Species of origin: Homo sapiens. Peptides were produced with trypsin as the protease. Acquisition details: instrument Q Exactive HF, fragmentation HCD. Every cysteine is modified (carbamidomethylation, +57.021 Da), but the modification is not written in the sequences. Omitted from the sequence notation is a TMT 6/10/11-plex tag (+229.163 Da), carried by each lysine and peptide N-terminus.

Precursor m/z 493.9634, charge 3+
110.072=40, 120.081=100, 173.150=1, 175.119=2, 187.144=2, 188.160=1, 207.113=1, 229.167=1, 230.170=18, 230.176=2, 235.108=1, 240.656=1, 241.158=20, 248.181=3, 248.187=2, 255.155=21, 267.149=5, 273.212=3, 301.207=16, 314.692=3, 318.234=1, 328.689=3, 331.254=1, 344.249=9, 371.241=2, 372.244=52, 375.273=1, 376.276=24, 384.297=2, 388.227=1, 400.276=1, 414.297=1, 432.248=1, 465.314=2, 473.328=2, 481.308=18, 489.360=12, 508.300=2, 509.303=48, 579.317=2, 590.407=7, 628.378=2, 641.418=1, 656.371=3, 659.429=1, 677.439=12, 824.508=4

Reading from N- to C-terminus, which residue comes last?
Lysine, symbol K.

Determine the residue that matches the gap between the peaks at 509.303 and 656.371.
The spacing of 147.068 matches phenylalanine (F), whose residue mass is 147.068.

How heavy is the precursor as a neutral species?
Result 1478.868 Da; calc: (m/z − 1.00728) × 3.

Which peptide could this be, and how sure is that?
AAHFFSTLK (prob. 99%)

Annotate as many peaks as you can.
{"110.072": "imm(H)", "120.081": "imm(F)", "207.113": "internal FS-CO", "230.170": "intact tag", "235.108": "internal FS", "255.155": "b3++", "273.212": "a1", "301.207": "b1", "328.689": "b4++", "344.249": "a2", "372.244": "b2", "376.276": "y1", "481.308": "a3", "489.360": "y2", "509.303": "b3", "590.407": "y3", "628.378": "a4", "656.371": "b4", "659.429": "y4-H2O", "677.439": "y4", "824.508": "y5"}

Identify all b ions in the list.
b1, b2, b3 and b4.

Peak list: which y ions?
y1, y2, y3, y4 and y5.

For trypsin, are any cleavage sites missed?
No missed sites.

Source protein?
Acylglycerol kinase, mitochondrial (AGK, Q53H12), residues 234 to 242.